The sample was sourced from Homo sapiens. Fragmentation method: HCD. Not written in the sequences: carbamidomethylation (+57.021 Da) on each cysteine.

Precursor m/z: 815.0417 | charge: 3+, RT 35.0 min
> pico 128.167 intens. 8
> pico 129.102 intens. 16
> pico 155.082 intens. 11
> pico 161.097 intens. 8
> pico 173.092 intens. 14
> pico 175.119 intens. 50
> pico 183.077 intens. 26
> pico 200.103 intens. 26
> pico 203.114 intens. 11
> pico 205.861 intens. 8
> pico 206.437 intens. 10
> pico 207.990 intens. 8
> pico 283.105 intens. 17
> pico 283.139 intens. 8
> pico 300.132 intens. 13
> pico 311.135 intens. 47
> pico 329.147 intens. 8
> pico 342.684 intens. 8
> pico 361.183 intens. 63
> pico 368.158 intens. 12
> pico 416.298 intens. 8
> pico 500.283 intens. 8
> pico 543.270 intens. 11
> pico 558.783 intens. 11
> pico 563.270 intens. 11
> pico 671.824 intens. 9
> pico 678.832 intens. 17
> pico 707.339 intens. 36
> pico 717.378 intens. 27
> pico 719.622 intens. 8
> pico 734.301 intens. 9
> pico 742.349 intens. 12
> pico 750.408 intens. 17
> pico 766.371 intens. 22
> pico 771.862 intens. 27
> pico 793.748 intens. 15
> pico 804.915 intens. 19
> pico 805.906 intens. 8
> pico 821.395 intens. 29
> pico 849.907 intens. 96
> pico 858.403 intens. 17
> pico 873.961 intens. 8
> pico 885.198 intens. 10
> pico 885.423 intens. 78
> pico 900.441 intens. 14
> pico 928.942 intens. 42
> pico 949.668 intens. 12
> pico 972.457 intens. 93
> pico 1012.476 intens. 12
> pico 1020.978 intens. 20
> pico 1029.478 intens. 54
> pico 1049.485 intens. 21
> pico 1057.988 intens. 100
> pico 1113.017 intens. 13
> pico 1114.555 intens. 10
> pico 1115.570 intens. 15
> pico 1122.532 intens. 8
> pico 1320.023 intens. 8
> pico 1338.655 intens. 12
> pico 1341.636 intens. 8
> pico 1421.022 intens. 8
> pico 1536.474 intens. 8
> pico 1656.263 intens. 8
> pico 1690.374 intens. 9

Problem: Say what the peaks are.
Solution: y21^2+ 1057.988 | y16^2+ 849.907 | y19^2+ 972.457 | y17^2+ 885.423 | y3 361.183 | y20^2+ 1029.478 | b3-18 311.135 | y18^2+ 928.942 | y13^2+ 707.339 | y15^2+ 821.395 | y14^2+ 771.862 | b2-18 183.077 | internal-AQ 200.103 | y21-17^2+ 1049.485 | y8 858.403 | a2 173.092 | y22-18^2+ 1113.017 | internal-QGN 300.132 | b4-18 368.158 | y10-17^2+ 563.270 | y12^2+ 671.824 | b3 329.147

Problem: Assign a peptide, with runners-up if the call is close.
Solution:
#1 EAQGNSSAGVEAAEQRPVEDGERG, high, 98%

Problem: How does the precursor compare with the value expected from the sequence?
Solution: Theoretical m/z = 815.0409, thus error = +1.0 ppm.

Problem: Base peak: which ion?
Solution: m/z: 1057.988 | Ion: y21^2+ | Description: the last 21 residues (GNSSAGVEAAEQRPVEDGERG), charge 2+

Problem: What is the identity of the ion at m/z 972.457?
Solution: m/z 972.457 corresponds to y19^2+, i.e. the last 19 residues (SSAGVEAAEQRPVEDGERG), charge 2+.

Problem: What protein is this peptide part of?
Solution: Phostensin (PPP1R18, Q6NYC8), residues 302 to 325.